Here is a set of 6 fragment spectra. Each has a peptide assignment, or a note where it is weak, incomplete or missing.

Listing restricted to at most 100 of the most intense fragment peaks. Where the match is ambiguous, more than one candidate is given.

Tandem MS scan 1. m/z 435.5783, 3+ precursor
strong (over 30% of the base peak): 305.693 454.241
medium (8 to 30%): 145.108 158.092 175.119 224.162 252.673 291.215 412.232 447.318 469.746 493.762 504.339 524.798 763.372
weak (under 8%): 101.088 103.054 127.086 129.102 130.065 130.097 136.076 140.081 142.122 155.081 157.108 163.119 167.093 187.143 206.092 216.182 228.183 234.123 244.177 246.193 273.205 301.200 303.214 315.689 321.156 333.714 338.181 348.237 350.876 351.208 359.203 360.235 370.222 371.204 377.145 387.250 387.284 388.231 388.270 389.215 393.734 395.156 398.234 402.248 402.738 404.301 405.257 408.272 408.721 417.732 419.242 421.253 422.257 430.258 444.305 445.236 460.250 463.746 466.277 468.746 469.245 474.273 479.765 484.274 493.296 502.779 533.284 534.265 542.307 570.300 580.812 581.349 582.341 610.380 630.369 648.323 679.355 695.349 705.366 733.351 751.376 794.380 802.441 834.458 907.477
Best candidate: [iTRAQ4plex]-VGPEAD[Dehydrated]K[iTRAQ4plex]YR (toss-up) or [iTRAQ4plex]-VGPE[Dehydrated]ADK[iTRAQ4plex]YR (toss-up)
The doubt is over which residue is modified.
Protein's organism: Homo sapiens
Identified fragments, assuming the first: y1 (175.119); y2 (338.181); y3 (610.380); y3 2+ (305.693); y6 (907.477); y6 2+ (454.241); b1 (244.177); b2 (301.200); b6 (695.349); b7 2+ (484.274); y1-H2O (157.108); y1-NH3 (158.092); y2-NH3 (321.156); y6-H2O 2+ (445.236); y7-H2O 2+ (493.762); a1 (216.182); a2 (273.205); internal PEAD[Dehydrated] (395.156); internal D[Dehydrated]K[iTRAQ4plex]Y (533.284); internal EAD[Dehydrated]K[iTRAQ4plex] (570.300); Imm-Y (136.076); whole tag (145.108)

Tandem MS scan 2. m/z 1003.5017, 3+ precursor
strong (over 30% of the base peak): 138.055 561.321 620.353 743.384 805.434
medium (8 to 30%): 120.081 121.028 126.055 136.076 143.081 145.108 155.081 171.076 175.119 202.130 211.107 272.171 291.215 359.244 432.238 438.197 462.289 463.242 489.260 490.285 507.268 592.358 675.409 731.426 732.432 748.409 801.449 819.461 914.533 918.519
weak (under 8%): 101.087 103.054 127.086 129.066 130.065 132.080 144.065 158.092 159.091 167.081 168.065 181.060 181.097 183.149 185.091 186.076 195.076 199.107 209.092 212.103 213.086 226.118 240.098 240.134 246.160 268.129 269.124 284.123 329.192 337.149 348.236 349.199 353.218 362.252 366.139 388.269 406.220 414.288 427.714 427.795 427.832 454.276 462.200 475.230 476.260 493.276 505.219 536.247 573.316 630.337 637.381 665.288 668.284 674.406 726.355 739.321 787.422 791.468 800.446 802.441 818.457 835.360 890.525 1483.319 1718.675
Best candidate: [iTRAQ4plex]-GFTGLQGLP[Oxidation]GPP[Oxidation]GPNGEQGSAGIP[Oxidation]GPFGPR (long shot)
Identified fragments: y1 (175.119); y2 (272.171); y3 (329.192); y4 (476.260); y5 (573.316); y6 (630.337); y7 (743.384); b1 (202.130); b2 (349.199); b4 (507.268); b5 (620.353); b6 (748.409); b7 (805.434); b8 (918.519); y1-NH3 (158.092); y7-NH3 (726.355); b3-H2O (432.238); b4-H2O (489.260); b7-H2O (787.422); a5 (592.358); a8 (890.525); internal P[Oxidation]GP (268.129); internal GPN (269.124); internal P[Oxidation]GPP[Oxidation]G (438.197); internal PP[Oxidation]GPNG (536.247); Imm-F (120.081); whole tag (145.108)

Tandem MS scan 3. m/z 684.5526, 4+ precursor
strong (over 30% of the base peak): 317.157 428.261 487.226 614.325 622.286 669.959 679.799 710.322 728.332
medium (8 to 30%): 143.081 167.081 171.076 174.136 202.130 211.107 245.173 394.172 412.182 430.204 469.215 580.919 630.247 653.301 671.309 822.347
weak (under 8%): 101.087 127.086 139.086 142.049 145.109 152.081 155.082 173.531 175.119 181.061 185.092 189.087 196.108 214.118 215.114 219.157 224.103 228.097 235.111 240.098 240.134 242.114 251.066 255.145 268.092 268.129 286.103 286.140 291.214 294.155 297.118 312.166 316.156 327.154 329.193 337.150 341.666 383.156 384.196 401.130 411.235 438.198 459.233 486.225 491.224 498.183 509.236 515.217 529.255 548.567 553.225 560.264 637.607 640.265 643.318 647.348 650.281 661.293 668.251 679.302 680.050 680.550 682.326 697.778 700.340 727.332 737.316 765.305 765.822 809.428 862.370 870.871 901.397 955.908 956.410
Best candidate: [iTRAQ4plex]-GDP[Oxidation]GPSGPP[Oxidation]GPP[Oxidation]GDDGERGDDGEVGPR (likely)
Identified fragments: y1 (175.119); y3 (329.193); y4 (428.261); y6 (614.325); y9 (901.397); y10 2+ (529.255); y12 2+ (622.286); y13 2+ (679.799); y14 2+ (737.316); y15 2+ (765.822); y16 2+ (822.347); y16 3+ (548.567); y17 2+ (870.871); y17 3+ (580.919); y19 2+ (955.908); y19 3+ (637.607); y20 3+ (669.959); b1 (202.130); b2 (317.157); b3 (430.204); b4 (487.226); b6 (671.309); b7 (728.332); y2-NH3 (255.145); y3-NH3 (312.166); y4-NH3 (411.235); b4-H2O (469.215); b6-H2O (653.301); b7-H2O (710.322); a1 (174.136); a4 (459.233); a6 (643.318); a7 (700.340); parent-H2O 4+ (680.050); internal GP-CO (127.086); internal P[Oxidation]G-CO (143.081); internal GP (155.082); internal PS-H2O (167.081); internal P[Oxidation]G (171.076); internal PS (185.092); internal PP[Oxidation] (211.107); internal GPS-H2O (224.103); internal GPS (242.114); internal P[Oxidation]GP (268.129); internal DP[Oxidation]G (286.103); internal GEV (286.140); internal DP[Oxidation]GP (383.156); internal P[Oxidation]GDD (401.130); internal P[Oxidation]GPSG (412.182); internal P[Oxidation]GPP[Oxidation]G (438.198); internal PP[Oxidation]GDD (498.183); internal P[Oxidation]GPSGP (509.236); internal P[Oxidation]GPP[Oxidation]GD (553.225); whole tag (145.109); y19 2+ M+1 (956.410)

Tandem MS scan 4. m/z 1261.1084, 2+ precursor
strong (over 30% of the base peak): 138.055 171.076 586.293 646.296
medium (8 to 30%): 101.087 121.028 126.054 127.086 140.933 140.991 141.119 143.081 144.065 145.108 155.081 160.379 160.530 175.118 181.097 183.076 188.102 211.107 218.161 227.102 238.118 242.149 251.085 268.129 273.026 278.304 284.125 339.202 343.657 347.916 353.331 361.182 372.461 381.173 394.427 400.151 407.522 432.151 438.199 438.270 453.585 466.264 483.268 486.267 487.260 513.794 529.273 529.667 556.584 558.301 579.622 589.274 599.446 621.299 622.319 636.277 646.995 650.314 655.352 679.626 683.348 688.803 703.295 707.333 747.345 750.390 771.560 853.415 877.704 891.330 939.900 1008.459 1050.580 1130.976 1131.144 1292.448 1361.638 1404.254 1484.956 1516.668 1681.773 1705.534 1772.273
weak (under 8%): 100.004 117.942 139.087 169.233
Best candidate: [iTRAQ4plex]-TGP[Oxidation]P[Oxidation]GPP[Oxidation]GVVGPQGPTGETGPMGER (long shot)
Identified fragments: y1 (175.118); y3 (361.182); y5 (589.274); y6 (646.296); y7 (747.345); b4 (529.273); b5 (586.293); b6 (683.348); b8 (853.415); a1 (218.161); a5 (558.301); a6 (655.352); internal P[Oxidation]GP (268.129); internal GP[Oxidation]P[Oxidation] (284.125); internal P[Oxidation]P[Oxidation]GP (381.173); internal P[Oxidation]GPP[Oxidation]G (438.199); internal PP[Oxidation]GVV (466.264); whole tag (145.108)

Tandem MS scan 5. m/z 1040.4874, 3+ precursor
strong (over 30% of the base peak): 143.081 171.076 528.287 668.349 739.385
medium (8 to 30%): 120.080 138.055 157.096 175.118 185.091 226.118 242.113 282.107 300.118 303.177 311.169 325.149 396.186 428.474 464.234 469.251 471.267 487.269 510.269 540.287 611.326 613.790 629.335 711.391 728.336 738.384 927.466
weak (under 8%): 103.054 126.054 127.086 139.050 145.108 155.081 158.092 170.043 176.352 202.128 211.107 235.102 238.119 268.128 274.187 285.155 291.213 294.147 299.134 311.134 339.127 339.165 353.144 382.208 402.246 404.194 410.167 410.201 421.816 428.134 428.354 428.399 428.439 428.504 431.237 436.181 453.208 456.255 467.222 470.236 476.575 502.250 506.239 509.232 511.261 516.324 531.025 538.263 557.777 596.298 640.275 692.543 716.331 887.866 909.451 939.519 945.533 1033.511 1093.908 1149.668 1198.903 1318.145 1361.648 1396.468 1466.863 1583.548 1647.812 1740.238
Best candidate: [iTRAQ4plex]-GPP[Oxidation]GAAGAP[Oxidation]GPQGFQGP[Oxidation]AGEP[Oxidation]GEP[Oxidation]GQTGPAGAR (long shot) or [iTRAQ4plex]-GPP[Oxidation]GAAGAP[Oxidation]GP[Oxidation]QGFQGPAGEP[Oxidation]GEP[Oxidation]GQTGPAGAR (long shot)
The doubt is over which residue is modified.
Identified fragments, assuming the first: y1 (175.118); y3 (303.177); y5 (471.267); y6 (528.287); y7 (629.335); y10 (927.466); y10 2+ (464.234); y13 2+ (613.790); b1 (202.128); b4 (469.251); b5 (540.287); b6 (611.326); b7 (668.349); b8 (739.385); b10 (909.451); y1-NH3 (158.092); y6-NH3 (511.261); a8 (711.391); internal GPA (226.118); internal P[Oxidation]GA (242.113); internal PP[Oxidation]G (268.128); internal GEP[Oxidation]-H2O (282.107); internal QGP[Oxidation] (299.134); internal GEP[Oxidation] (300.118); internal PP[Oxidation]GA (339.165); internal P[Oxidation]GPQ (396.186); internal PP[Oxidation]GAA (410.201); internal P[Oxidation]GPQG (453.208); internal PP[Oxidation]GAAG (467.222); Imm-F (120.080); whole tag (145.108)

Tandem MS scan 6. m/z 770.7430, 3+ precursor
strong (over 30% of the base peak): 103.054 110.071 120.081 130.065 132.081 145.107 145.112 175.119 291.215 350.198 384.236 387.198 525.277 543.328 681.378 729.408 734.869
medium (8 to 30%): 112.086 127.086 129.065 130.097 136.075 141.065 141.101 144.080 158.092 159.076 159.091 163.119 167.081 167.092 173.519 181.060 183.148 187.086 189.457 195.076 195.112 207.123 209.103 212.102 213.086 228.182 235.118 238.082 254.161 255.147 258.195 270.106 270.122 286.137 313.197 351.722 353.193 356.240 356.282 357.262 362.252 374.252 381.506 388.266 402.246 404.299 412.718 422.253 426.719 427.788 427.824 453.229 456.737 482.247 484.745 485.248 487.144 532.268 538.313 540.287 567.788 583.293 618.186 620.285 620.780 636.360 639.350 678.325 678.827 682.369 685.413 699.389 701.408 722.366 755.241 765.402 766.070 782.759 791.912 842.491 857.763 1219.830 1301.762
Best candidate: [iTRAQ4plex]-LVE[Carbamidomethyl]WIIVQC[Carbamidomethyl]GPDVGRPDR (very likely)
Modified residues: an iTRAQ 4-plex tag on the N-terminus, carbamidomethylation on E3 and carbamidomethylation on C9 | Chemical formula: C99[13C]3H164N29[15N]O29S | Bonds covered: 10 of 17 | Protein's organism: Homo sapiens
Identified fragments: y1 (175.119); y3 (387.198); y6 (699.389); y6 2+ (350.198); y9 2+ (484.745); y12 2+ (678.325); y13 2+ (734.869); b1 (258.195); b2 (357.262); b3 (543.328); b4 (729.408); b5 (842.491); y1-NH3 (158.092); y5-NH3 (583.293); y6-H2O (681.378); y6-NH3 (682.369); y11-NH3 2+ (620.285); a4 (701.408); internal GPD (270.106); internal VGR (313.197); internal PDVGR (525.277); Imm-R-NH3 (112.086); Imm-W (159.091); y9 2+ M+1 (485.248); y12 2+ M+1 (678.827)

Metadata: The sample material stems from Homo sapiens. Sample conditions: material: brain vessel tissue; groups in itraq mix: control and three intracranial aneurysm subgroups (pooled). Digestion: trypsin. For these measurements the instrument was LTQ Orbitrap and fragmentation was done by HCD.